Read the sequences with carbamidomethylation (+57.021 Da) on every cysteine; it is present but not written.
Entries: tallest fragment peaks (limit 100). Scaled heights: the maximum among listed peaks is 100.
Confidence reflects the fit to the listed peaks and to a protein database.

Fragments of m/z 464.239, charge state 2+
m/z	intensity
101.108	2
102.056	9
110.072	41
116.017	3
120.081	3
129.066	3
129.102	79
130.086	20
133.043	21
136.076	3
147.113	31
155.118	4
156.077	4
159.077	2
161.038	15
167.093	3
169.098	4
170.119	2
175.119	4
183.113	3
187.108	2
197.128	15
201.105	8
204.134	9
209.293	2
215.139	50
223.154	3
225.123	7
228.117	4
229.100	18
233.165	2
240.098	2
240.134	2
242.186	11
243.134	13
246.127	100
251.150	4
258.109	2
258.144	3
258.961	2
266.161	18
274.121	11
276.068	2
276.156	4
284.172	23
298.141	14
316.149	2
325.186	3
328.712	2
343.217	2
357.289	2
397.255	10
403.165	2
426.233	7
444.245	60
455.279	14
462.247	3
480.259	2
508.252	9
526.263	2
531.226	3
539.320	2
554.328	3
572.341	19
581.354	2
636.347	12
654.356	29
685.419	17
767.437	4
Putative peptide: CIEQLHK
Est. probability: 0.99
Modified residues: only the fixed ones | Monoisotopic mass: 926.4644 Da | Intensity explained: 53% | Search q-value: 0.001 | Source protein: Protein NOXP20 (FAM114A1, Q8IWE2) | Precursor neutral mass: 926.463 Da | Order not shown by the fragments: none
Peak annotations: y(1) at 147.11, y(2) at 284.17, y(3) at 397.26, y(5) at 654.36, y(6) at 767.44, b(2) at 274.12, b(3) at 403.17, b(4) at 531.23, y(1)-H2O at 129.10, y(1)-NH3 at 130.09, y(2)-H2O at 266.16, y(5)-H2O at 636.35, a(1) at 133.04, a(2) at 246.13, internal EQLH at 508.25, immonium K at 101.11, immonium E at 102.06, immonium H at 110.07

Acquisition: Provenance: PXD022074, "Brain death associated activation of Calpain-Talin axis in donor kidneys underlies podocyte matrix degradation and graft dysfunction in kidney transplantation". Sampled organism(s): Homo sapiens. Sample details: run type: fraction series; material: kidney cortex biopsy, pooled; fraction: gel slice 09. Digestion: trypsin. Acquisition was done on Q Exactive HF.